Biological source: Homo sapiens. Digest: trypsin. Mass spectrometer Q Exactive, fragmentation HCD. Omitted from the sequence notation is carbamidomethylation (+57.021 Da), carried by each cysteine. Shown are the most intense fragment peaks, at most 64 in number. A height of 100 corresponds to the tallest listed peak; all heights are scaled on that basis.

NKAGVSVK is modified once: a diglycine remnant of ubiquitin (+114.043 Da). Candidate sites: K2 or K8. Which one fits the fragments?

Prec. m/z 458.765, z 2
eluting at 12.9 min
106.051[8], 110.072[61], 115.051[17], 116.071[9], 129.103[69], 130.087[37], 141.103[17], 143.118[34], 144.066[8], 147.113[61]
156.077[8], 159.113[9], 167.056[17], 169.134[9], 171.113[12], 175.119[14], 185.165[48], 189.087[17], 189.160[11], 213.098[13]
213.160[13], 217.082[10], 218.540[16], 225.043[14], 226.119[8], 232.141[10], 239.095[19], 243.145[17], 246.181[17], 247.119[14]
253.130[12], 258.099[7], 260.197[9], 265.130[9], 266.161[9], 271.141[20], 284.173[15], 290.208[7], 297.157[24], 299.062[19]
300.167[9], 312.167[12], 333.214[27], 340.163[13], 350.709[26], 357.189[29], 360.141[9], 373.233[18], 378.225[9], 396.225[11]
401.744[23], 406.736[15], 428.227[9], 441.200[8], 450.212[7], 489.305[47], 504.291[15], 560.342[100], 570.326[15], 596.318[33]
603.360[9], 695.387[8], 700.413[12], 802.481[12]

K2 bears the modification, and the peptide is NK[GG]AGVSVK. Looking at y(1) at 147.113, y(5) at 489.305 and y(6) at 560.342, the match is with K2, not with K8.

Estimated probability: 99%
Marked peaks: 147.113: y(1), 246.181: y(2), 333.214: y(3), 489.305: y(5), 560.342: y(6), 802.481: y(7), 401.744: y(7) 2+, 357.189: b(2), 428.227: b(3), 129.103: y(1)-H2O, 130.087: y(1)-NH3, 340.163: b(2)-NH3